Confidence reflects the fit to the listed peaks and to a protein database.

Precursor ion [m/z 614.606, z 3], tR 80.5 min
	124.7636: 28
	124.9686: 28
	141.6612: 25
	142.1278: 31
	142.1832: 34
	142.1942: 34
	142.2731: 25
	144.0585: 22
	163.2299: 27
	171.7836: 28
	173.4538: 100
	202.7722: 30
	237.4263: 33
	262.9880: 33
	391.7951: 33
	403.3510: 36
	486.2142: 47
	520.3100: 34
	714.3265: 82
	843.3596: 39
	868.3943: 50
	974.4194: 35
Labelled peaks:
y6: 714.3265
b7: 868.3943
y4: 486.2142
y7: 843.3596
y8: 974.4194
Assignment: K[Label:13C(6)15N(2)]NEEMEVMEVEDEGR[Label:13C(6)15N(4)] (prob. 0.90)
PTMs: a heavy SILAC label on K1 and a heavy SILAC label on R15
Elemental formula: C60[13C]12H118N14[15N]6O31S2
Monoisotopic mass: 1840.7938 Da
Matched intensity: 30%
Protein match: Microfibrillar-associated protein 1 (MFAP1, P55081)
Protein's organism: Homo sapiens
Residues the ladder does not order: K1-V7, V10-E11, D12-R15

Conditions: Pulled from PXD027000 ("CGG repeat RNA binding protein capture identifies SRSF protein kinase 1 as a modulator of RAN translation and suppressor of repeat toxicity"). The material is from Homo sapiens. The study captures proteins bound to CGG repeat RNA inside cells to find regulators of repeat-associated non-AUG (RAN) translation in FXTAS. HEK293T cells were SILAC-labelled, with light cells expressing a PP7-tagged AUG-nLuc control RNA, medium cells a CGG100 repeat RNA and heavy cells a GGGGCC70 repeat RNA. Tagged RNAs were pulled down via FLAG-tagged PP7 coat protein under basal conditions or after thapsigargin-induced stress, in two independent experiments. Experimental condition: strain: HEK293T; material: cells; extract: FLAG pull-down of PP7-tagged RNA. enzyme=trypsin. The spectra come from Orbitrap Fusion, and fragmentation was by HCD.